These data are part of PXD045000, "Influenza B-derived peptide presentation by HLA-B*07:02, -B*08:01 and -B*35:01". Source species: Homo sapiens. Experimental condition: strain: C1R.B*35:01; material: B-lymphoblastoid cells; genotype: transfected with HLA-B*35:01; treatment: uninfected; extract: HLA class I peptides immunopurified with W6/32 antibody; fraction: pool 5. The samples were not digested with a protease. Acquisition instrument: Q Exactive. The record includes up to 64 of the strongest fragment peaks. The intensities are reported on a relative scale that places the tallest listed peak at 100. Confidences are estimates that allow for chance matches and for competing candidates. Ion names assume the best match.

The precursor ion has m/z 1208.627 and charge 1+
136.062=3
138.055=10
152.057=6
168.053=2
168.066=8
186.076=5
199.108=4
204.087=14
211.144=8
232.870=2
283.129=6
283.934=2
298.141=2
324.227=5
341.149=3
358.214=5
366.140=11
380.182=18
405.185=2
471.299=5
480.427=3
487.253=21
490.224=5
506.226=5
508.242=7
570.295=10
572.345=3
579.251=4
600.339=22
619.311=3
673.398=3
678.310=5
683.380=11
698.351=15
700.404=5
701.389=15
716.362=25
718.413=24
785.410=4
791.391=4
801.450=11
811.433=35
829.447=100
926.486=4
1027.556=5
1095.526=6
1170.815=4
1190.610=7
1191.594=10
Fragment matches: y2 283.13; y3 380.18; y4 508.24; y9 1095.53; b2 211.14; b3 324.23; b4 471.30; b5 600.34; b6 701.39; b7 829.45; b8 926.49; b9 1027.56; b6-H2O 683.38; b7-H2O 811.43; a5 572.35; a7 801.45; p-H2O 1190.61; p-NH3 1191.59; int(PT) 199.11; int(PLF) 358.21; int(PLFE) 487.25; int(FETQ) 506.23; int(PLFETQ) 716.36
ID: IPLFETQPTY - 0.99
Elemental formula: C58H85N11O17
Calculated mass: 1207.6125 Da
Backbone bonds with an ion: 9 of 9
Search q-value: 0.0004
Species: Homo sapiens
Observed mass: 1207.620 Da